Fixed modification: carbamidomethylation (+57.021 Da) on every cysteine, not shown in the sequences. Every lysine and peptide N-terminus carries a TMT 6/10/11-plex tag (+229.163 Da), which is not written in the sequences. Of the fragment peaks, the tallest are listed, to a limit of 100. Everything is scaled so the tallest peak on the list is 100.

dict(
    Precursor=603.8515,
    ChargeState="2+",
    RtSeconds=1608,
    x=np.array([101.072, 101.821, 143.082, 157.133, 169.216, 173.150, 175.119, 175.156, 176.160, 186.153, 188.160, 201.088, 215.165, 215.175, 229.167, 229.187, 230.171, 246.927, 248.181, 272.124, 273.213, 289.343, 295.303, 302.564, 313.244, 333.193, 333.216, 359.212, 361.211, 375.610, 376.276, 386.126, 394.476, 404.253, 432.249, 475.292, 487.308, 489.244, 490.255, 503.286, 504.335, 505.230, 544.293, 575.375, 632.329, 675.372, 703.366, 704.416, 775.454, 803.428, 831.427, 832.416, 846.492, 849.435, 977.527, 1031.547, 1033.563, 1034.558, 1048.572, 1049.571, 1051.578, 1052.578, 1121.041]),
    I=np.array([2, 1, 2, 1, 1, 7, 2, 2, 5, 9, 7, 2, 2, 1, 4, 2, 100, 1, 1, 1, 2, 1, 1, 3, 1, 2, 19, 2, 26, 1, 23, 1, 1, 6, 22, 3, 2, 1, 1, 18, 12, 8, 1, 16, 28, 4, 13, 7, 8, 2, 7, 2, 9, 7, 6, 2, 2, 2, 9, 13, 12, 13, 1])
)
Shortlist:
1. MAAEAQK - high, 99%
PTMs: only the fixed ones
Mass error: +3.4 ppm
Matched intensity: 70%
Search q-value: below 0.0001
Protein: Myosin-7 (Myh7, Q91Z83)
Residues the ladder does not order: none
Peak labels: {"101.072": "immonium Q", "143.082": "internal AA", "201.088": "internal AE", "230.171": "intact tag", "272.124": "internal AAE", "333.216": "a_1", "361.211": "b_1", "376.276": "y_1", "404.253": "a_2", "432.249": "b_2", "475.292": "a_3", "487.308": "y_2-NH3", "503.286": "b_3", "504.335": "y_2", "575.375": "y_3", "632.329": "b_4", "675.372": "a_5", "703.366": "b_5", "704.416": "y_4", "775.454": "y_5", "803.428": "a_6", "831.427": "b_6", "846.492": "y_6"}

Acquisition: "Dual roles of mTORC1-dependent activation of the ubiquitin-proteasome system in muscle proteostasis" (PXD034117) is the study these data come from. Sample from Mus musculus. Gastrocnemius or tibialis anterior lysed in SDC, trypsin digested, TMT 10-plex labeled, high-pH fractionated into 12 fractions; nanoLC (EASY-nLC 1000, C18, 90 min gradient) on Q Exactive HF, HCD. Recorded for this sample: material: skeletal muscle. Proteins were subjected to digestion with trypsin. The peptides were measured on Q Exactive HF.